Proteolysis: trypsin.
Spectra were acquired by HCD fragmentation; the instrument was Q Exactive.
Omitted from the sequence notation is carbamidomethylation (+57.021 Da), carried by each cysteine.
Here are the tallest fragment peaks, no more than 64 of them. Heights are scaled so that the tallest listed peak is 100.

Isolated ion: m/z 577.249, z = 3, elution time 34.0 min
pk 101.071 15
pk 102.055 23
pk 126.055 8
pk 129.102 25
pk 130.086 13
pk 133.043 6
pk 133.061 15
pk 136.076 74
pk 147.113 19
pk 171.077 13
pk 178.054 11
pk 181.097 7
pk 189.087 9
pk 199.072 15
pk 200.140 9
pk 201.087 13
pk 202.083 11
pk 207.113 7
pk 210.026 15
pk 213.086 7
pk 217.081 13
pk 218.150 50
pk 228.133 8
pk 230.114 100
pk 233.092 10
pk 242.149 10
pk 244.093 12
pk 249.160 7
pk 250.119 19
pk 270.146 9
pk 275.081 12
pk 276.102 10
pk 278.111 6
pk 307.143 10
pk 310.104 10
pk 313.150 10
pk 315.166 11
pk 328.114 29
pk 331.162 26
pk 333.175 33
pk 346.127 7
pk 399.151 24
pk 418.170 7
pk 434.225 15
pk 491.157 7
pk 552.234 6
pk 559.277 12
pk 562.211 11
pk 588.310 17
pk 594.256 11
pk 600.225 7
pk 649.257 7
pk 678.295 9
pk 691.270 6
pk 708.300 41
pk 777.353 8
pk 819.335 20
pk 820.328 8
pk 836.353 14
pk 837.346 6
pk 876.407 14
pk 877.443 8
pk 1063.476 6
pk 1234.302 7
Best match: ESEAYSNLQNCTN(deam)AK
Assignment confidence: 99%
PTMs: deamidation on N13
Chemical formula: C69H108N20O30S
Share of listed intensity explained: 57%
Cleavages seen: 10 of 14
Neutral mass: 1728.725 Da
Stretches of unproven order: E1-S2, A4-S6, N7-L8
Assigned peaks: immonium Q = 101.071, a1 = 102.055, y1-H2O = 129.102, y1-NH3 = 130.086, immonium C(cam) = 133.043, immonium Y = 136.076, y1 = 147.113, a2 = 189.087, b2-H2O = 199.072, y2-H2O = 200.140, EA internal = 201.087, SN internal = 202.083, b2 = 217.081, y2 = 218.150, NL internal = 228.133, LQ internal = 242.149, NC internal = 275.081, y3-H2O = 315.166, b3-H2O = 328.114, y3 = 333.175, b3 = 346.127, b4-H2O = 399.151, y4 = 434.225, NCTN(deam) internal = 491.157, b5-H2O = 562.211, y5 = 594.256, b6-H2O = 649.257, y6-NH3 = 691.270, y6 = 708.300, y7-NH3 = 819.335, y7 = 836.353, y9 = 1063.476